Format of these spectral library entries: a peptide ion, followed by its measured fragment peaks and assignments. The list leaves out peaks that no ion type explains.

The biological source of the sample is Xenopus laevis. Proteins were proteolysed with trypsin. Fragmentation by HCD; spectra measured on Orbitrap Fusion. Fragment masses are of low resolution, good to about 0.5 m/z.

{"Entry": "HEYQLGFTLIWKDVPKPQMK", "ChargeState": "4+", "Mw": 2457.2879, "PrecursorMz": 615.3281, "mz": [120.16, 129.18, 136.08, 267.05, 430.03, 558.17, 629.33, 631.47, 685.45, 728.41, 792.27, 816.54, 969.45, 1070.58], "rel": [72, 95, 55, 55, 32, 61, 37, 34, 73, 100, 44, 33, 48, 32], "label": ["Imm-F", "y_1-H2O", "Imm-Y", "b_2", "b_3", "b_4", "y_10++", "y_5", "y_11++", "y_6 or b_6", "y_13++", "b_13++", "b_16-H2O++", "y_9"]}
Certainty: 99%

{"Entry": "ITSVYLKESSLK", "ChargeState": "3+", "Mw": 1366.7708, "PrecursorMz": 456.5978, "mz": [129.08, 136.05, 147.12, 187.14, 215.09, 242.22, 260.12, 434.29, 484.28, 563.13, 577.38, 691.33, 804.43, 967.51, 968.48], "rel": [100, 95, 58, 64, 24, 26, 24, 28, 27, 21, 17, 41, 33, 48, 28], "label": ["y_1-H2O", "Imm-Y", "y_1", "a_2", "b_2", "y_2-H2O", "y_2", "y_4", "y_8++", "y_5", "y_10++", "y_6", "y_7", "y_8", "y_8 isotope"]}
Certainty: 99%

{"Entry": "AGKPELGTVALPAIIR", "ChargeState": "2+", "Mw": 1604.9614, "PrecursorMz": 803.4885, "mz": [129.09, 175.15, 257.10, 483.29, 569.31, 596.42, 675.45, 739.67, 753.49, 768.22, 852.61, 853.50, 953.54, 954.60, 1010.60, 1011.65, 1123.68, 1124.75, 1349.81, 1350.81], "rel": [100, 17, 17, 12, 14, 13, 19, 30, 27, 11, 15, 18, 14, 11, 48, 37, 20, 15, 65, 59], "label": ["b_2", "y_1", "b_3", "b_5", "y_5", "b_6", "y_13++", "y_14++", "y_7", "y_15++", "y_8", "b_9", "y_9", "y_9 isotope", "y_10", "y_10 isotope", "y_11", "y_11 isotope", "y_13", "y_13 isotope"]}
Certainty: 99%